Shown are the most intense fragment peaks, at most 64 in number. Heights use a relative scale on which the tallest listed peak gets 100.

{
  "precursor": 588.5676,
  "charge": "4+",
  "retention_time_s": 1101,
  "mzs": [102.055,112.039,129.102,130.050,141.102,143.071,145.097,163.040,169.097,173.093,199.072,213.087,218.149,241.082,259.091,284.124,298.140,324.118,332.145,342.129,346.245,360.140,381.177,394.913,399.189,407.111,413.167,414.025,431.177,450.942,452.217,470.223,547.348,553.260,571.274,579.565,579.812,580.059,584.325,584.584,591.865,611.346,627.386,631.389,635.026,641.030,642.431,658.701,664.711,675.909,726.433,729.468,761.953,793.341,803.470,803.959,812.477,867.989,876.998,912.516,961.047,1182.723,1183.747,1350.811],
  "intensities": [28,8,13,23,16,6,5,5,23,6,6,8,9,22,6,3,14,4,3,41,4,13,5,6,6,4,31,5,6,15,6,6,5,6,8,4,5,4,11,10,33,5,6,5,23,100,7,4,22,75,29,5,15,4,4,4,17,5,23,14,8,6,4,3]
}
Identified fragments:
* 218.149 = y2
* 346.245 = y3
* 642.431 = y6
* 729.468 = y7
* 1182.723 = y11
* 591.865 = y11(2+)
* 394.913 = y11(3+)
* 627.386 = y12(2+)
* 1350.811 = y13
* 675.909 = y13(2+)
* 450.942 = y13(3+)
* 726.433 = y14(2+)
* 761.953 = y15(2+)
* 812.477 = y16(2+)
* 876.998 = y17(2+)
* 912.516 = y18(2+)
* 961.047 = y19(2+)
* 641.030 = y19(3+)
* 664.711 = y20(3+)
* 130.050 = b1
* 259.091 = b2
* 360.140 = b3
* 431.177 = b4
* 803.470 = y16-H2O(2+)
* 803.959 = y16-NH3(2+)
* 867.989 = y17-H2O(2+)
* 241.082 = b2-H2O
* 342.129 = b3-H2O
* 413.167 = b4-H2O
* 102.055 = a1
* 332.145 = a3
* 141.102 = int. AP-CO
* 145.097 = int. TA-CO
* 169.097 = int. AP
* 173.093 = int. TA
* 298.140 = int. PAE
* 399.189 = int. ETAP
* 470.223 = int. PAETA
* 571.274 = int. PAETAT
Likeliest peptide: (ac)-SETAPAETATPAPVEKSPAKKKA
Posterior probability: 99%
Formula: C102H171N27O36
Intensity explained: 80%
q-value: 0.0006
Protein match: Histone H1.5 (H1-5, P16401)
Position in protein: 2-24
Taxon: Homo sapiens
Measured neutral mass: 2350.241 Da
Order taken from the database: P13-K16, P18-K20, K22-A23

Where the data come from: The sample was sourced from Homo sapiens. Human ileum-derived organoids with doxycycline-inducible NEUROG3 were differentiated into enteroendocrine cells to study prohormone processing. CRISPR-Cas9 knockouts of hormone-processing proteases (PCSK1, PCSK2, PCSK1/PCSK2, CPE, CPB1 and others) were compared with parental and wild-type sibling clones by peptidomics of intracellular lysates and stimulated secretomes, in technical triplicates. Sample conditions: genotype: CPE knockout. The analysis was done without digesting the sample with a protease. Spectrometer: Orbitrap Exploris 480.